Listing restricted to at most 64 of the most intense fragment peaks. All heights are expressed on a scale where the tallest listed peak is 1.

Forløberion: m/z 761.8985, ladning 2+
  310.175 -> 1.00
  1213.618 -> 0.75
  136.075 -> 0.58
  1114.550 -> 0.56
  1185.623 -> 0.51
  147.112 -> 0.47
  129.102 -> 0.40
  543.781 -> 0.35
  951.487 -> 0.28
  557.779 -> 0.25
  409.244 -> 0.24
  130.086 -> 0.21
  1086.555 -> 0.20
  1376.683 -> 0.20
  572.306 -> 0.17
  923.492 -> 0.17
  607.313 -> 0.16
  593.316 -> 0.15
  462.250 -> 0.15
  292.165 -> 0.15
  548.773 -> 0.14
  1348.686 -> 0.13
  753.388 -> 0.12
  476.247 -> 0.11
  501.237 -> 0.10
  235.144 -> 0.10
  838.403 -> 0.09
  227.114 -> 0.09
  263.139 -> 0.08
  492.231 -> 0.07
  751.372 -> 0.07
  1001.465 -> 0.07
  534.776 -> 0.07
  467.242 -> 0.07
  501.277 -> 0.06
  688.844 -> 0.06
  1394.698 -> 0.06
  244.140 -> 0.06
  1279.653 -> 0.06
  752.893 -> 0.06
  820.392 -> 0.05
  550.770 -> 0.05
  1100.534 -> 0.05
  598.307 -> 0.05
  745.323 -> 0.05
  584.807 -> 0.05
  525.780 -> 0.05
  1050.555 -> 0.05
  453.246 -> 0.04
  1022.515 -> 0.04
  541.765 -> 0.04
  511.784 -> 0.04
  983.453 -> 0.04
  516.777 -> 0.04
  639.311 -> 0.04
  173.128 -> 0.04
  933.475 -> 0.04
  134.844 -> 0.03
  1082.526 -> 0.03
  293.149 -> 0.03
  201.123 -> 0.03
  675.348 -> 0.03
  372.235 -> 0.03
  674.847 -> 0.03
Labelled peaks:
y1 +K	147.11
y2 +Y	310.18
y3 +V	409.24
y4 +Y	572.31
y8	1022.52
y10 +KE	1279.65
b2 +SR	244.14
b3 +K	372.24
b4 +E	501.28
b6 +SY	751.37
b7 +S	838.40
b8 +I	951.49
b8++	476.25
b9 +Y	1114.55
b9++	557.78
b10 +V	1213.62
b10++	607.31
b11 +Y	1376.68
b11++	688.84
y1-H2O	129.10
y1-NH3	130.09
y2-H2O	292.17
y2-NH3	293.15
b2-NH3	227.11
b7-H2O	820.39
b8-H2O	933.48
b8-H2O++	467.24
b9-H2O++	548.77
b10-H2O++	598.31
a8	923.49
a9	1086.56
a10	1185.62
a11	1348.69
precursor-H2O++	752.89
precursor-NH3++	753.39
internal-SI-CO	173.13
internal-SI	201.12
internal-YV-CO	235.14
internal-YV	263.14
immonium Y	136.08
Putative peptide: SRKESYSIYVYK
Confidence: 0.99
Other contenders: none in contention
Molecular formula: C70H107N17O21
Precursor error: -0.2 ppm
Intensity explained: 82%
Bonds covered: 9 of 11
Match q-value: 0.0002
Measured neutral mass: 1521.782 Da
Order not fixed by the main ion series: S1-R2, S5-Y6

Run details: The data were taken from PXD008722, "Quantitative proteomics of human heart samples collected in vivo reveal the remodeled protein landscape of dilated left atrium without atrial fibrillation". Biological source: Homo sapiens. Sample conditions: material: right atrium biopsy; clinical group: mitral valve regurgitation; fraction: 8. The digestion used trypsin. Instrument and fragmentation method: Q Exactive, HCD.